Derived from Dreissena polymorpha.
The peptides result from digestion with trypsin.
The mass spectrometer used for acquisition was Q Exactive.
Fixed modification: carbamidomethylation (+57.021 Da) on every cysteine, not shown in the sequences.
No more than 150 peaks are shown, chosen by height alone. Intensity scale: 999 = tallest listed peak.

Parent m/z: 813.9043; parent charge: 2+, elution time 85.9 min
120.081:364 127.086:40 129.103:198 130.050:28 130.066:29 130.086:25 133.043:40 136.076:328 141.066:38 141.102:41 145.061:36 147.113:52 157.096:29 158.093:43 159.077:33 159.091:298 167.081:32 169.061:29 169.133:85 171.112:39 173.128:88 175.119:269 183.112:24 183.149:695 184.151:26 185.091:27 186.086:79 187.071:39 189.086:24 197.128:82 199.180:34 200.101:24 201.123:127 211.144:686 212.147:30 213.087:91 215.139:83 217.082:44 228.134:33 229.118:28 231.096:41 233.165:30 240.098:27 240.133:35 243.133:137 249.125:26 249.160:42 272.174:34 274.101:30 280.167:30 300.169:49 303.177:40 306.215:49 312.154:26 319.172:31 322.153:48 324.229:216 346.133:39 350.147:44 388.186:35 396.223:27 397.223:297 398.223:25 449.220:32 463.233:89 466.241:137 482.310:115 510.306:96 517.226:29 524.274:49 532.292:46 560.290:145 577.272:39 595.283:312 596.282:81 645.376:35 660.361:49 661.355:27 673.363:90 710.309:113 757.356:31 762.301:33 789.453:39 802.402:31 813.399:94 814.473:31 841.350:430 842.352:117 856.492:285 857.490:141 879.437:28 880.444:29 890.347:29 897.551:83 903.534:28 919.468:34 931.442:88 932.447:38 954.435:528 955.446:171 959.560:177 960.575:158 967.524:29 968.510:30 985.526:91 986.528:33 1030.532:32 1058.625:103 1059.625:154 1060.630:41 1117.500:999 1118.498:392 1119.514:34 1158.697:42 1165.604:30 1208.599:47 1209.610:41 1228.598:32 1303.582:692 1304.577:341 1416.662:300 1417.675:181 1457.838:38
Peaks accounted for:
- 120.081: immonium F
- 136.076: immonium Y
- 145.061: int(GS)
- 158.093: y1-NH3
- 159.091: immonium W
- 175.119: y1
- 183.149: a2
- 184.151: a2+i
- 211.144: b2
- 212.147: b2+i
- 272.174: int(LW-CO)
- 300.169: int(LW)
- 306.215: b3-H2O
- 319.172: y3
- 322.153: int(WY-CO)
- 324.229: b3
- 350.147: int(WY)
- 397.223: int(PLW)
- 398.223: int(PLW)+i
- 463.233: int(LWY)
- 466.241: y4
- 482.310: a4
- 510.306: b4
- 560.290: int(PLWY)
- 577.272: y5-H2O
- 595.283: y5
- 596.282: y5+i
- 710.309: y6
- 757.356: y12²⁺
- 841.350: y7
- 842.352: y7+i
- 954.435: y8
- 955.446: y8+i
- 1117.500: y9
- 1118.498: y9+i
- 1303.582: y10
- 1304.577: y10+i
- 1416.662: y11
- 1417.675: y11+i
First choice: LPLWYIMDEFGSR (0.99)
Formula: C77H111N17O20S
Mass error: +1.7 ppm
Explained intensity: 66%
Backbone bonds with an ion: 11 of 12
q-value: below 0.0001
Source protein: Tubulin--tyrosine ligase-like protein 12 SET-like domain-containing protein (DPMN_042612, A0A9D4CZE8)
Organism: Dreissena polymorpha
Order not fixed by the main ion series: G11-S12